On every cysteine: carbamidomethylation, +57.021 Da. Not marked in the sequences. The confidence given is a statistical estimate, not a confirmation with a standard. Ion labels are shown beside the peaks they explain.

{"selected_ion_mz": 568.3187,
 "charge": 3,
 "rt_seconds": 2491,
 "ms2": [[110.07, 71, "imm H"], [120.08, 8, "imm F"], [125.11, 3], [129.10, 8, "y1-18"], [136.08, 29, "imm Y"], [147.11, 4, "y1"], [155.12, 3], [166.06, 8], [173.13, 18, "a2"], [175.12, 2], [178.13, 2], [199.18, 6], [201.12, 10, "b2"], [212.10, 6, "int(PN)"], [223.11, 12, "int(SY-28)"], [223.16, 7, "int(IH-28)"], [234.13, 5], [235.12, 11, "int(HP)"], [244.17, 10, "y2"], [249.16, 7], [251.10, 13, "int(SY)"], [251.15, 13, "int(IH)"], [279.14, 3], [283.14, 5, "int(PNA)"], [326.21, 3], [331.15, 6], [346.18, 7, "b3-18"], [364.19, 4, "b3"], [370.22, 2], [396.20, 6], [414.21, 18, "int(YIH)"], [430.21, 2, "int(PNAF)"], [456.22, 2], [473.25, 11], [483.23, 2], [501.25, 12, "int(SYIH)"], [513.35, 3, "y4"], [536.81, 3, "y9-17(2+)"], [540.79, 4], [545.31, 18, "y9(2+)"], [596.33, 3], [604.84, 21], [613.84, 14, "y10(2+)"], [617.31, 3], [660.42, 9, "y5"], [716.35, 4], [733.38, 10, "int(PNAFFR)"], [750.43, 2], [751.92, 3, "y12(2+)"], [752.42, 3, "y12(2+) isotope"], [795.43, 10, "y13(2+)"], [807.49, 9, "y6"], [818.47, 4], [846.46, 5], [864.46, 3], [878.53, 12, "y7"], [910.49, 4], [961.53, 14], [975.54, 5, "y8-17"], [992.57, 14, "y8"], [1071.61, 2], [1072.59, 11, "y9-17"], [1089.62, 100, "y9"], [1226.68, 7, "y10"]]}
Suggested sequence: LSYIHPNAFFRLPK [near certain]
Error: -0.7 ppm
Bond coverage: 12 of 13
Observed mass: 1701.934 Da
Order not fixed by the main ion series: R11-L12

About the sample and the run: Ion dissociation was performed by HCD. Source: synthetic peptides.